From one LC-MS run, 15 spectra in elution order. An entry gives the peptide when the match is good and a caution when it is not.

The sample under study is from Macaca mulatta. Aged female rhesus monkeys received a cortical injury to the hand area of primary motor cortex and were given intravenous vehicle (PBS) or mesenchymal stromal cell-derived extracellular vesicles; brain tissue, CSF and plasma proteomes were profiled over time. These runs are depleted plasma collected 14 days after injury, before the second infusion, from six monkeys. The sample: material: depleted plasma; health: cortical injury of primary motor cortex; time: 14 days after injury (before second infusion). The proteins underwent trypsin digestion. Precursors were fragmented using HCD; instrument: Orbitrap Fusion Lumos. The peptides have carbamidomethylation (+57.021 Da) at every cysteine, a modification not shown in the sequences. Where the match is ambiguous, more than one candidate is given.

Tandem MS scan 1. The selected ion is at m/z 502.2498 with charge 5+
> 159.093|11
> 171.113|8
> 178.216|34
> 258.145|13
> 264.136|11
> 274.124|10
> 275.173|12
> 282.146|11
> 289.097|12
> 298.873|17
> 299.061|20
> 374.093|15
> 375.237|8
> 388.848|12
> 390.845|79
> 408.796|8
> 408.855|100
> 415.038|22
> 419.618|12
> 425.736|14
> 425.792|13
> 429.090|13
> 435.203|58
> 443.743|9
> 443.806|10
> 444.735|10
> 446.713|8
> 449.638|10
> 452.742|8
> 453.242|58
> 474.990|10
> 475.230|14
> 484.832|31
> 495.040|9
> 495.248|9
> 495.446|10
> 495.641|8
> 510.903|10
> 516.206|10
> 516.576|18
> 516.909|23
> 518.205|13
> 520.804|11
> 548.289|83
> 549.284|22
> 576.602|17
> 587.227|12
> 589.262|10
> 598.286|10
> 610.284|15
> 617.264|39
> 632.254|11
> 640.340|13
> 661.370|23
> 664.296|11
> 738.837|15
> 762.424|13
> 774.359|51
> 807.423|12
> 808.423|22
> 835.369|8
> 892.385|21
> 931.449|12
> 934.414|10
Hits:
1. YRCHPGYKPTTDAPTTLICQK	probable
Backbone bonds with an ion: 8 of 20
Order not shown by the fragments: Y1-H4, P5-D12, P14-T15, Q20-K21
Fragment ions:
548.289  y4
435.203  y3
774.359  b13 2+
617.264  b4
661.370  y5
516.909  b13 3+ M+1
516.576  b13 3+
738.837  b12 2+
258.145  y2-NH3
762.424  y6
275.173  y2

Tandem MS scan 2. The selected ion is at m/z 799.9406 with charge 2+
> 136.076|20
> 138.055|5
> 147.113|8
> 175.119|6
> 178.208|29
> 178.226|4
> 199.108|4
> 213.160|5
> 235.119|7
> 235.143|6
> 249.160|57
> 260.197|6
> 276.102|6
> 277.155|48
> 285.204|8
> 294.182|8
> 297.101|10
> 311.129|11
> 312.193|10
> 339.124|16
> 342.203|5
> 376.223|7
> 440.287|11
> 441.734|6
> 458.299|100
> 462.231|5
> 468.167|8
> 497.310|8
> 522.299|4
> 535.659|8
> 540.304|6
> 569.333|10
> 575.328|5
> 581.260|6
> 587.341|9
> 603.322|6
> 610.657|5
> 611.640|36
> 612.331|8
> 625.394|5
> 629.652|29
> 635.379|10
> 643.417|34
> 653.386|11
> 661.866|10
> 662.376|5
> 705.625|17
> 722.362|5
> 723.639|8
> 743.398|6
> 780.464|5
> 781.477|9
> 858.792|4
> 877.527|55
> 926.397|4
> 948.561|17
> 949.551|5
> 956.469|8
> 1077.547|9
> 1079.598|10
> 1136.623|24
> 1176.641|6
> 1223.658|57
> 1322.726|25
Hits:
1. IYVSGMAPHPSLAKK	confident
Backbone bonds with an ion: 10 of 14
Order not shown by the fragments: P10-K14
Fragment ions:
249.160  a2
1223.658  y12
877.527  y8
277.155  b2
643.417  y6
1322.726  y13
1136.623  y11
136.076  immonium Y
948.561  y9
661.866  y13 2+
1079.598  y10
956.469  b9
147.113  y1
497.310  PSLAK internal
612.331  y12 2+
235.119  PH internal
376.223  b3
603.322  y12-H2O 2+
540.304  y10 2+
276.102  SGM internal
743.398  y14 2+
625.394  y6-H2O
780.464  y7
722.362  b7

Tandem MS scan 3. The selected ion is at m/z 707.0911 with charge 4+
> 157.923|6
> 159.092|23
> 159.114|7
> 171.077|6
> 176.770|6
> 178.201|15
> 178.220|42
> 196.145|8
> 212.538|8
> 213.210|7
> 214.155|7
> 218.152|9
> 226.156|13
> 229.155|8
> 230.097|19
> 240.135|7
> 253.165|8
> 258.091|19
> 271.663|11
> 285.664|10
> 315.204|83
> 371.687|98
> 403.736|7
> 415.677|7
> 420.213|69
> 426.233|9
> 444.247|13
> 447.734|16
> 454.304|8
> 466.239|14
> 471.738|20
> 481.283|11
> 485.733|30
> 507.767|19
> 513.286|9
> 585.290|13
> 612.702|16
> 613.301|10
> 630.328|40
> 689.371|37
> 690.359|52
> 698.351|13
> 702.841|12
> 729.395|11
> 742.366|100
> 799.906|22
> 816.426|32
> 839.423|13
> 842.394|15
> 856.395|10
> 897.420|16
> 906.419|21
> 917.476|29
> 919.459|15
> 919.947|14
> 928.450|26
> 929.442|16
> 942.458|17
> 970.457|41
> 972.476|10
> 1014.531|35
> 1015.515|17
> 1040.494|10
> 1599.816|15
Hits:
1. LRYHGDPMPCPKEETPTSVWEPAK	confident
Backbone bonds with an ion: 13 of 23
Order not shown by the fragments: L1-H4, G5-D6, P9-C10, P11-T15, A23-K24
Fragment ions:
742.366  b6
371.687  b6 2+
315.204  y3
420.213  b7 2+
970.457  b8
630.328  y5
1014.531  y9
816.426  y7
485.733  b8 2+
917.476  y8
928.450  y16 2+
159.092  immonium W
799.906  y14 2+
906.419  b15 2+
230.097  PC-CO internal
507.767  y9 2+
258.091  PC internal
942.458  prec 3+
897.420  b15-H2O 2+
919.947  y16-NH3 2+
839.423  b7
226.156  PK internal
585.290  PKEET internal
444.247  y4
702.841  prec-NH3 4+
729.395  y6
285.664  b4 2+
613.301  y5-NH3
426.233  y4-H2O
218.152  y2
253.165  b2-NH3

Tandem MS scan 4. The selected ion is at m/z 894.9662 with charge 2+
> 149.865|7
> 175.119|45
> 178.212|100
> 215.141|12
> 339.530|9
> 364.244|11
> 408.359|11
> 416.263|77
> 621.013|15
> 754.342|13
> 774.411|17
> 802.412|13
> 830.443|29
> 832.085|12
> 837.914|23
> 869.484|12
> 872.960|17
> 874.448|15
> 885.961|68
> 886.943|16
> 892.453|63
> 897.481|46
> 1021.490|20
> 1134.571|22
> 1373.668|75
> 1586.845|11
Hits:
1. ELQQRLEPYTDQLR	probable
Backbone bonds with an ion: 6 of 13
Order not shown by the fragments: L2-R5, P8-D11, Q12-L13
Fragment ions:
416.263  y3
1373.668  b11
885.961  prec-H2O 2+
892.453  y7
897.481  b7
175.119  y1
830.443  y13 2+
1134.571  y9
1021.490  y8
874.448  y7-H2O
869.484  a7
215.141  a2

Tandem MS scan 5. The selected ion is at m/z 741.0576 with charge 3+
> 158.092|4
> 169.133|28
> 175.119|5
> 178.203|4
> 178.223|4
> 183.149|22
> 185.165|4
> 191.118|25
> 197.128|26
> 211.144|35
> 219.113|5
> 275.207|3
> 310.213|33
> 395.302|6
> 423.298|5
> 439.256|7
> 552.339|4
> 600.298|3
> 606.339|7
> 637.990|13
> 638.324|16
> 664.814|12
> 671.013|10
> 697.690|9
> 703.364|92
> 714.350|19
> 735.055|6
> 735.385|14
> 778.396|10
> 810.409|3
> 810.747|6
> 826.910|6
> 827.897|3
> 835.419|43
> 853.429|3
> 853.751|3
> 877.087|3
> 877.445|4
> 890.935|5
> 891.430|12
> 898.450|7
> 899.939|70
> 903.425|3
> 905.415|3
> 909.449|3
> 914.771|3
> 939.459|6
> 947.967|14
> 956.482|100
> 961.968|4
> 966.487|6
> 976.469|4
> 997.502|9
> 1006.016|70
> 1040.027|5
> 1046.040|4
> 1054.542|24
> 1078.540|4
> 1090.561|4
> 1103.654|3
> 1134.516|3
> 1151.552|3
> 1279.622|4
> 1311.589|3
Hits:
1. LPVIENKVCNRYEFLNGR	confident
Backbone bonds with an ion: 13 of 17
Source protein: Plasminogen (PLG, A0A5F7ZJ53)
Protein's organism: Macaca mulatta
Order not shown by the fragments: C9-N10, F14-G17
Fragment ions:
956.482  y15 2+
703.364  y17 3+
1006.016  y16 2+
899.939  y14 2+
835.419  y13 2+
211.144  b2
310.213  b3
169.133  PV-CO internal
197.128  PV internal
1054.542  y8
183.149  a2
714.350  y11 2+
638.324  y15 3+ M+1
947.967  y15-NH3 2+
735.385  y6
637.990  y15 3+
891.430  y14-NH3 2+
664.814  y10 2+
671.013  y16 3+
778.396  y12 2+
997.502  y16-NH3 2+
898.450  y7
606.339  y5
439.256  PVIE internal
826.910  y13-NH3 2+
395.302  a4
735.055  prec-H2O 3+
890.935  y14-H2O 2+
423.298  b4
175.119  y1
158.092  y1-NH3
552.339  b5
1046.040  y17-NH3 2+
1311.589  y10-NH3
1151.552  y9-NH3

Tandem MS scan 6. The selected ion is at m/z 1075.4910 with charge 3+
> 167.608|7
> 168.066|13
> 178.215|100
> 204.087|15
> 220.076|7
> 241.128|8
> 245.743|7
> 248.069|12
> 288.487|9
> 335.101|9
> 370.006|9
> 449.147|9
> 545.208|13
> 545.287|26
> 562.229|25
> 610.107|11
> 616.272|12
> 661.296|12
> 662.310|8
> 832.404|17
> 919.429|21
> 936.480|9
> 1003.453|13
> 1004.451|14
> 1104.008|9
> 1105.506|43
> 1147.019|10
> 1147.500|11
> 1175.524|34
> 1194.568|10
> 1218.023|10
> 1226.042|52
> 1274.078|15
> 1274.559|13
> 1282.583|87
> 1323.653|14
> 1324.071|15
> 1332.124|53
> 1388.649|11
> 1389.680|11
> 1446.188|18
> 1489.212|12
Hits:
1. CSSNLVLTGSAERECQGNGVWSGTEPICR	probable
Backbone bonds with an ion: 13 of 28
Order not shown by the fragments: C1-S2, S10-E12, R13-V20, G23-E25, P26-R29
Fragment ions:
1282.583  y23 2+
1332.124  y24 2+
1226.042  y22 2+
1105.506  y9
1175.524  y21 2+
545.287  y4
562.229  b5
919.429  y8
832.404  y7
1274.078  y23-NH3 2+
545.208  b5-NH3
1003.453  y17 2+
661.296  b6
1489.212  y27 2+
248.069  b2
1388.649  y25 2+
1147.019  y20 2+
449.147  b4
335.101  b3
220.076  a2

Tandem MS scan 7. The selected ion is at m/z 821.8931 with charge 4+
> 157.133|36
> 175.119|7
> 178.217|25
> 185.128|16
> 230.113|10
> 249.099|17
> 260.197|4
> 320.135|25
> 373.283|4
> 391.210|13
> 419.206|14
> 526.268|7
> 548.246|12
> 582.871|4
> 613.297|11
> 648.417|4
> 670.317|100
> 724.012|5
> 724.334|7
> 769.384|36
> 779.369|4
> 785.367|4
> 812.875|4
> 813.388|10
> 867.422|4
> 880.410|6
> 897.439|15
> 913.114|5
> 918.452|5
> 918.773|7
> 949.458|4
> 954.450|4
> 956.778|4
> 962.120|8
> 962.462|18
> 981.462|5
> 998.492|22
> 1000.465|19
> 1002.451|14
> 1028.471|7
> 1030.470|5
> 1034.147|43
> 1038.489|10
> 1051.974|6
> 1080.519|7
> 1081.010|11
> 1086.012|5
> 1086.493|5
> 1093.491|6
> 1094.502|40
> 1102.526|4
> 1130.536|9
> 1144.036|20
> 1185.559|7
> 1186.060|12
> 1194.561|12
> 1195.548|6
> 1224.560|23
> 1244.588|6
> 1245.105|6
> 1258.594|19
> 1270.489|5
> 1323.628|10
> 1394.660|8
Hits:
1. ALTDMQQMRMELERPGGNEVTQVGSTSYR	probable
Backbone bonds with an ion: 12 of 28
Order not shown by the fragments: A1-L2, Q6-E19, T26-Y28
Fragment ions:
670.317  y6
1034.147  y27 3+
1094.502  b19 2+
157.133  a2
769.384  y7
998.492  y9
1144.036  b20 2+
1258.594  b22 2+
1000.465  y26 3+
962.462  y25 3+ M+1
185.128  b2
897.439  y8
1186.060  b21-NH3 2+
1194.561  b21 2+
613.297  y5
230.113  TQ internal
1323.628  y12-NH3
962.120  y25 3+
1185.559  b21-H2O 2+
175.119  y1
526.268  y4
880.410  y8-NH3
981.462  y9-NH3
918.452  y24 3+

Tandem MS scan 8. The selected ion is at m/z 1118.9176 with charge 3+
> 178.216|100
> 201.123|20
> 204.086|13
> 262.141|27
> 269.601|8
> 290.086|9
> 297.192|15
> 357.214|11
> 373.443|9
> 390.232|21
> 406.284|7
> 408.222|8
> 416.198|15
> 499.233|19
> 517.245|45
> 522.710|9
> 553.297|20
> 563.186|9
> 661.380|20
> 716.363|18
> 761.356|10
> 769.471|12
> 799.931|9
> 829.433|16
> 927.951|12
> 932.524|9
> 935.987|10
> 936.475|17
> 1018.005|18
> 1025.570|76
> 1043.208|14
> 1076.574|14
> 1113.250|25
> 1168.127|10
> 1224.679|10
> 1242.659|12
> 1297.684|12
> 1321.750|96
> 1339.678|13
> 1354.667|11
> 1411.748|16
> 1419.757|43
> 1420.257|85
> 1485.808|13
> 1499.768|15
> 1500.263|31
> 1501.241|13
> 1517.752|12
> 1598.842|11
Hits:
1. EVKCPFPLRPDNGFVNYPAKPVLYYKDK	probable
Backbone bonds with an ion: 13 of 27
Source protein: Beta-2-glycoprotein 1 (EGK_08894, G7NJA8)
Protein's organism: Macaca mulatta
Order not shown by the fragments: E1-K3, P5-F6, P7-P10, N12-V15, N16-Y17, P18-K20, P21-V22, D27-K28
Fragment ions:
1321.750  y11
1420.257  y24 2+ M+1
1025.570  y8
517.245  b4
1419.757  y24 2+
1500.263  y25 2+ M+1
262.141  y2
1113.250  prec-NH3 3+
390.232  y3
661.380  y11 2+
201.123  a2
553.297  y4
499.233  b4-H2O
716.363  y5
829.433  y6
1499.768  y25 2+
297.192  PAK internal
1339.678  b11
1297.684  y22 2+
1598.842  y13
357.214  b3
761.356  b6
1224.679  b10
799.931  y13 2+

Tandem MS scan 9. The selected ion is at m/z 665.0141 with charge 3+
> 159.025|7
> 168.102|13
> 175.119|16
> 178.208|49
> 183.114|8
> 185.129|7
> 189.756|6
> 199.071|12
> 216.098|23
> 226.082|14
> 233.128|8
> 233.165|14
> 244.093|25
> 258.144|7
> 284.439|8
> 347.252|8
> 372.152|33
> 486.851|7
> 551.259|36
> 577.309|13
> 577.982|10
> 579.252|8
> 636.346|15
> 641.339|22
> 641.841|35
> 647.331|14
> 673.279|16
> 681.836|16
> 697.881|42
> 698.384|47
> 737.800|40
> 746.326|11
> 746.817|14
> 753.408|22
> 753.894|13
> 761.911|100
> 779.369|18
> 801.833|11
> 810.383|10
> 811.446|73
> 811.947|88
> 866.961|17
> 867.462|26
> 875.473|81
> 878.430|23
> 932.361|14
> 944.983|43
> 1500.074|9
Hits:
1. NEQVQIQAVLYNFRDR	probable
Backbone bonds with an ion: 7 of 15
Order not shown by the fragments: N1-E2, A8-D15
Fragment ions:
761.911  y12 2+
811.947  y13 2+ M+1
875.473  y14 2+
811.446  y13 2+
698.384  y11 2+ M+1
697.881  y11 2+
641.841  y10 2+ M+1
372.152  b3
867.462  y14-NH3 2+ M+1
244.093  b2
216.098  a2
641.339  y10 2+
866.961  y14-NH3 2+
175.119  y1
226.082  b2-H2O
577.309  y9 2+

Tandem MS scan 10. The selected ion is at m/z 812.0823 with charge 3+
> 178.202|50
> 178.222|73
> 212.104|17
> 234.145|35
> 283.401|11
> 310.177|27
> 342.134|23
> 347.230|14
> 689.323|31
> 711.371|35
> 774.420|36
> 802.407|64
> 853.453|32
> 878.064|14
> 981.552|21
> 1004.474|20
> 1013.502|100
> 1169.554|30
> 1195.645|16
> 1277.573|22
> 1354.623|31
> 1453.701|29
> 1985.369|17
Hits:
1. RLMQCLPNPEDVKMALEVYK	probable
Backbone bonds with an ion: 8 of 19
Order not shown by the fragments: R1-C5, P7-N8, P9-E10, M14-V18, Y19-K20
Fragment ions:
1013.502  b8
802.407  b6
711.371  y12 2+
853.453  y7
1354.623  b11
689.323  b5
1453.701  b12
310.177  y2
981.552  y8
212.104  PN internal
1195.645  y10

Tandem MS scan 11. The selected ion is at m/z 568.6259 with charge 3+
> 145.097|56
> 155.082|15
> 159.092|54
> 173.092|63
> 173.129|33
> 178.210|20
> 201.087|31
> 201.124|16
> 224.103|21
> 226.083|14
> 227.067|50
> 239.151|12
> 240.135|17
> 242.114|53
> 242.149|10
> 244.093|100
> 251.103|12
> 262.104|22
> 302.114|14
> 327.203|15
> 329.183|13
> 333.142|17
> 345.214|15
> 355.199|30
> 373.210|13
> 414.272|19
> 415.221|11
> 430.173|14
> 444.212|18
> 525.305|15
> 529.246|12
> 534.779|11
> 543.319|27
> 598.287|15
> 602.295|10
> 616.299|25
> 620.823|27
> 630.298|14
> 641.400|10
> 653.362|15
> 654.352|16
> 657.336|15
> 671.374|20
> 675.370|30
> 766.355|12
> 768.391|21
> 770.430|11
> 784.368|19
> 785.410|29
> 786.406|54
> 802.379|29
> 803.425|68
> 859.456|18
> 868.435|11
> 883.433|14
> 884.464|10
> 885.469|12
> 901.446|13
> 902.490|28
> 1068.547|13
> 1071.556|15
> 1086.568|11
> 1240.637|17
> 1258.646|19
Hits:
1. ATSIQDWVQKTIAEN	confident
Backbone bonds with an ion: 11 of 14
Order not shown by the fragments: A1-T2, S3-I4, K10-T11
Fragment ions:
244.093  y2-H2O
803.425  y7
173.092  b2
145.097  a2
159.092  immonium W
786.406  b14 2+
242.114  b3-H2O
173.129  SI-CO internal
201.087  AE internal
355.199  b4-H2O
675.370  y6
802.379  b7
785.410  y7-H2O
902.490  y8
620.823  b11-H2O 2+
616.299  b6
262.104  y2
414.272  KTIA internal
1258.646  b11
784.368  b7-H2O
444.212  SIQD internal
333.142  y3
1240.637  b11-H2O
201.124  SI internal
1071.556  y9-NH3
155.082  b2-H2O
345.214  a4
598.287  b6-H2O
657.336  y11-H2O 2+
883.433  b8-H2O
430.173  QDW internal
302.114  DW internal
901.446  b8
329.183  y6-H2O 2+
373.210  b4
885.469  y8-NH3
415.221  TIAE internal
602.295  y10 2+
242.149  IQ internal

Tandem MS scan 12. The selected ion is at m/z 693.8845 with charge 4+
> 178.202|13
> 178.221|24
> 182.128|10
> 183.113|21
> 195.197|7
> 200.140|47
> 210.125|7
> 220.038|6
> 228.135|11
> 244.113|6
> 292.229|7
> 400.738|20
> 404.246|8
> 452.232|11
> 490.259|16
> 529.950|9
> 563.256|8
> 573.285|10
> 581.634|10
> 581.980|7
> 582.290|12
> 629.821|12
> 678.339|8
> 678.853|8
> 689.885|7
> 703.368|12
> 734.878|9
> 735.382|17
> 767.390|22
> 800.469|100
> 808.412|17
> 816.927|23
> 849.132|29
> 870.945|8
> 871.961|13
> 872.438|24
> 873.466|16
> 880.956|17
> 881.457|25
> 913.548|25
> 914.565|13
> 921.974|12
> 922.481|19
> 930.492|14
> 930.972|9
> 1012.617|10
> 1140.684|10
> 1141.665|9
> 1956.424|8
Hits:
1. QVPAHARDFHVNLFQVLPWLKEK	probable
Backbone bonds with an ion: 7 of 22
Order not shown by the fragments: Q1-V2, P3-V11, N12-F14, P18-L20, K21-K23
Fragment ions:
800.469  y6
200.140  a2
849.132  y21 3+
881.457  b15 2+ M+1
913.548  y7
872.438  b15-NH3 2+
816.927  b14 2+
400.738  y6 2+
922.481  b16-NH3 2+ M+1
880.956  b15 2+
808.412  b14-NH3 2+
930.492  b16 2+
871.961  b15-H2O 2+
921.974  b16-NH3 2+
629.821  b11 2+
228.135  b2
1012.617  y8
1140.684  y9
734.878  b13-NH3 2+
678.339  b12-NH3 2+
404.246  y3
210.125  b2-H2O

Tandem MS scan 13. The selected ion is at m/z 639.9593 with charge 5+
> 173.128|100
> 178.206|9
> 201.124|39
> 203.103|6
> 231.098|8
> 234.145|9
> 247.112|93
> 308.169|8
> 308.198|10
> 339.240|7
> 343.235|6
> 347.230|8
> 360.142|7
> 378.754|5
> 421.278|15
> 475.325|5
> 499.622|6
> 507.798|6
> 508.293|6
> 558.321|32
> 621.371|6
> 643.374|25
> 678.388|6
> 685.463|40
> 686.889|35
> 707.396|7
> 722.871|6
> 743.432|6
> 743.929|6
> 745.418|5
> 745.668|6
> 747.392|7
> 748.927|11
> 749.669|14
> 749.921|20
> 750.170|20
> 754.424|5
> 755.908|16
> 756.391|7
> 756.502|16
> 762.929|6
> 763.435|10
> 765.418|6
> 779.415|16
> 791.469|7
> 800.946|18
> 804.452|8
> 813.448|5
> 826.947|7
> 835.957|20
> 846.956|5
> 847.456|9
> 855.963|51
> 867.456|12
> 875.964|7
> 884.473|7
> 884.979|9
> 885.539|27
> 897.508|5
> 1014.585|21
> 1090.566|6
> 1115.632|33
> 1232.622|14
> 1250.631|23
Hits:
1. TVLGHLGITKVFSNGADLSGITEEAPLKLSK	confident
Backbone bonds with an ion: 16 of 30
Order not shown by the fragments: T1-V2, L3-H5, G7-G15, G20-I21, P26-L27, S30-K31
Fragment ions:
173.128  a2
855.963  b17 2+
685.463  y6
201.124  b2
686.889  y13 2+
1115.632  y10
558.321  y10 2+
885.539  y8
643.374  y12 2+
1014.585  y9
800.946  y15 2+
756.502  y7
763.435  b15 2+ M+1
234.145  y2
847.456  b17-NH3 2+
231.098  TE internal
347.230  y3
339.240  PLK internal
360.142  TEE internal
507.798  y9 2+
508.293  b5
203.103  TE-CO internal
762.929  b15 2+
743.929  y14 2+ M+1
621.371  b6
743.432  y14 2+
343.235  y6 2+
754.424  b15-NH3 2+
475.325  y4
378.754  y7 2+
846.956  b17-H2O 2+

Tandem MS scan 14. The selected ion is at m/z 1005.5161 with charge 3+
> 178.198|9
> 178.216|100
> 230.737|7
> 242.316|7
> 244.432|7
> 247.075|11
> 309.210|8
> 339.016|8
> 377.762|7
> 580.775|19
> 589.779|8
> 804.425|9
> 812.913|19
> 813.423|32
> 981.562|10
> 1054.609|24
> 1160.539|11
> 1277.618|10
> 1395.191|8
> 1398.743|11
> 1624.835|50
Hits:
1. MDYPKQTQVSVLPEGGETPLFKQFFK	possible
Fragment ions:
1624.835  y14
1054.609  y8
580.775  b10-H2O 2+
247.075  b2
1160.539  b10-H2O
1398.743  y12
1277.618  b11
589.779  b10 2+

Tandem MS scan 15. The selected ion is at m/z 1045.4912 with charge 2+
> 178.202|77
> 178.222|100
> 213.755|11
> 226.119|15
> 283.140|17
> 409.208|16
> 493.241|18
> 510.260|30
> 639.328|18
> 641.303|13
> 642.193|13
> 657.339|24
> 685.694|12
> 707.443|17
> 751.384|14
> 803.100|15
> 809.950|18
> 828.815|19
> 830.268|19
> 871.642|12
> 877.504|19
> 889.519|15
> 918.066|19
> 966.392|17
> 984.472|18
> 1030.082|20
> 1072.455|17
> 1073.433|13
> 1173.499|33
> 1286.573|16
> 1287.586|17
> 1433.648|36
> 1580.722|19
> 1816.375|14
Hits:
1. (pyro)-QVGNKFFLTNGEMMTFDK	probable
Backbone bonds with an ion: 8 of 17
Order not shown by the fragments: Q1-K5, N10-M13, F16-K18
Fragment ions:
1433.648  y12
1173.499  y10
510.260  b5
657.339  b6
1580.722  b14
493.241  b5-NH3
639.328  b6-H2O
1287.586  y11 M+1
1072.455  y9
409.208  y3
1286.573  y11
641.303  y5